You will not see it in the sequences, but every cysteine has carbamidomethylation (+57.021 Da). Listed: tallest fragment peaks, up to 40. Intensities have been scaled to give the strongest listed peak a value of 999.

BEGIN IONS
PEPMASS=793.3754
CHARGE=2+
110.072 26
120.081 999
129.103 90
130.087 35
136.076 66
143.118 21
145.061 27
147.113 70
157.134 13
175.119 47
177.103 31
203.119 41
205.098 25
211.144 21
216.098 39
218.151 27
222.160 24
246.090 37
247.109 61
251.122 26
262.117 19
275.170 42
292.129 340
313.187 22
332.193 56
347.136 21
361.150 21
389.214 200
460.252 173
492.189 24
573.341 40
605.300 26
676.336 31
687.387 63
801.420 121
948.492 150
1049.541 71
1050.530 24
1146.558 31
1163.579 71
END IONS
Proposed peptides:
1. SGFMNTFNNLAGGGAK (0.99)
Modifications: none
Elemental formula: C68H104N20O22S
Share of listed intensity explained: 84%
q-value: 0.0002
Taxon: Sordaria macrospora
Neutral mass: 1584.736 Da
Fragment annotation: 147.113 y1+ | 218.151 y2+ | 275.170 y3+ | 332.193 y4+ | 389.214 y5+ | 460.252 y6+ | 573.341 y7+ | 687.387 y8+ | 801.420 y9+ | 948.492 y10+ | 1049.541 y11+ | 1163.579 y12+ | 145.061 b2+ | 292.129 b3+ | 129.103 y1-H2O+ | 130.087 y1-NH3+ | 1146.558 y12-NH3+ | 177.103 int. GF-CO | 205.098 int. GF | 216.098 int. NT | 246.090 int. MN | 262.117 int. FN | 120.081 F immonium

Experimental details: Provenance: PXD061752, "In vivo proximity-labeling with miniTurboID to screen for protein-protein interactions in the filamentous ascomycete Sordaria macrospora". Biological source: Sordaria macrospora. Experimental condition: material: mycelium, biotin affinity-enriched proteins; medium: Biomalt maize medium. Cleaved with trypsin. The peptides were measured on Q Exactive HF. Charge deconvolution was applied to those fragments whose charge was readable.